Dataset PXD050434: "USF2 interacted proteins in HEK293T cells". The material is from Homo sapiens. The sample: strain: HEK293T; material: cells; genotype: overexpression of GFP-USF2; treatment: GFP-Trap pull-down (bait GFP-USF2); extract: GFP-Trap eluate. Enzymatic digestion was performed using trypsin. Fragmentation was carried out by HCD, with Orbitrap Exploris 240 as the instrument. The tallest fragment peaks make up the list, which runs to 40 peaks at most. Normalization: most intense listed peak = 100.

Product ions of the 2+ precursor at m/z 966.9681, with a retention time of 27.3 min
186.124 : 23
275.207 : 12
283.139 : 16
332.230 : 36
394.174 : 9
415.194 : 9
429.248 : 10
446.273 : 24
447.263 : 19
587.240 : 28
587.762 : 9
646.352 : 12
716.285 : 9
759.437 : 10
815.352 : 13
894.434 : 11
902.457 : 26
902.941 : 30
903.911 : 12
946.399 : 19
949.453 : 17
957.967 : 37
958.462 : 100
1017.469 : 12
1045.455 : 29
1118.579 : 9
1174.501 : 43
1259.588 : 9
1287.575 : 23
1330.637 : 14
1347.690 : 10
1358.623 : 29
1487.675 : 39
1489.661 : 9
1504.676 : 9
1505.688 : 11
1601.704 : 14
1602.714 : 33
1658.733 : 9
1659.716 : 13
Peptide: EERGDEVMVELAENGKK (99%)
Modifications: none
Molecular formula: C79H133N23O31S
Bonds covered: 13 of 16
Protein's organism: Homo sapiens
Measured neutral mass: 1931.922 Da
Order not shown by the fragments: E2-R3, G4-D5
Identified fragments: {"prec-NH3++": 958.462, "b10": 1174.501, "b13": 1487.675, "prec-H2O++": 957.967, "y3": 332.230, "b12": 1358.623, "b9": 1045.455, "b5": 587.240, "y16++": 902.457, "y4": 446.273, "b11": 1287.575, "internal-GK": 186.124, "b8": 946.399, "a12": 1330.637, "b14": 1601.704, "b7": 815.352, "y2": 275.207, "a9": 1017.469, "y6": 646.352, "y7": 759.437, "y4-NH3": 429.248, "a11": 1259.588, "b10++": 587.762, "y10": 1118.579, "b6": 716.285, "b3": 415.194, "b15": 1658.733}